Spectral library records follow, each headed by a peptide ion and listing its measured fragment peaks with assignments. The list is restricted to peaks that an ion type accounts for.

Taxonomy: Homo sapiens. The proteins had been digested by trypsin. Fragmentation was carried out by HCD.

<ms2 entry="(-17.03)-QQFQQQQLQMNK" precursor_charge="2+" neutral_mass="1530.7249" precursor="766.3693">
<mzs>101.071 120.081 129.102 130.087 147.113 240.098 244.129 257.125 261.156 276.134 359.172 385.184 387.167 392.197 404.193 503.226 515.225 520.256 532.251 633.339 643.284 744.378 761.398 771.340 872.432 889.456 899.398 1000.489 1012.486 1017.516 1128.550 1145.573</mzs>
<intensities>17 100 39 11 32 55 12 30 61 66 10 11 48 68 29 14 26 47 9 33 26 12 30 16 14 42 15 24 19 40 10 10</intensities>
<label>"imm Q" "imm F" "y1-H2O" "y1-NH3" "y1" "b2" "y2-NH3" "internal QQ" "y2" "internal QF" "a3" "internal QQQ" "b3" "y3" "internal QFQ" "y4-NH3" "b4" "y4" "internal QFQQ" "y5" "b5" "y6-NH3" "y6" "b6" "y7-NH3" "y7" "b7" "y8-NH3" "b8" "y8" "y9-NH3" "y9"</label>
</ms2>
Chance of being right: 0.99